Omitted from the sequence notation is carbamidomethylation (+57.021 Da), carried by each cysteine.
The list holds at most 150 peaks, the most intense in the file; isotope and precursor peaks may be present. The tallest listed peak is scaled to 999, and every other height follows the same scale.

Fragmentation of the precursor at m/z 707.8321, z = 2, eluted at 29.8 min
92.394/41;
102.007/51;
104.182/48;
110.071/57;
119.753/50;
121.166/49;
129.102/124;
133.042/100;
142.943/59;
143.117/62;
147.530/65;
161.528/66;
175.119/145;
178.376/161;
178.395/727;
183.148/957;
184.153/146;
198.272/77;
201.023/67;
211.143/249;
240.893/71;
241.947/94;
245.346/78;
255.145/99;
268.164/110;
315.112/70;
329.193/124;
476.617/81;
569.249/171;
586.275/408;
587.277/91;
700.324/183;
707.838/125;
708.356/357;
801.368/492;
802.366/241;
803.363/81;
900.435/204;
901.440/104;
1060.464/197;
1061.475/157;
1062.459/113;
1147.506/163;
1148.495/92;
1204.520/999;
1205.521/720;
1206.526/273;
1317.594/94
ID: PIGSCVTNPCGPR
Match confidence: firm, 99%
Intensity explained: 71%
Backbone bonds with an ion: 10 of 12
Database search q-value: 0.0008
Identified fragments: y11 = 1204.520, a2 = 183.148, y11 isotope = 1205.521, y7 = 801.368, y5 = 586.275, y11 2nd isotope = 1206.526, b2 = 211.143, y7 isotope = 802.366, y8 = 900.435, y9 = 1060.464, y6 = 700.324, y5-NH3 = 569.249, y10 = 1147.506, y9 isotope = 1061.475, a2 isotope = 184.153, y1 = 175.119, y3 = 329.193, b3 = 268.164, y8 isotope = 901.440, imm(C(cam)) = 133.042, y2-NH3 = 255.145, y12 = 1317.594, y5 isotope = 587.277, y7 2nd isotope = 803.363, PCG internal = 315.112

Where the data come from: Sample origin: Homo sapiens. The sample: material: facial skin (microdermabrasion sample). The protease here was trypsin. MS instrument: Orbitrap Fusion Lumos | fragmentation: HCD.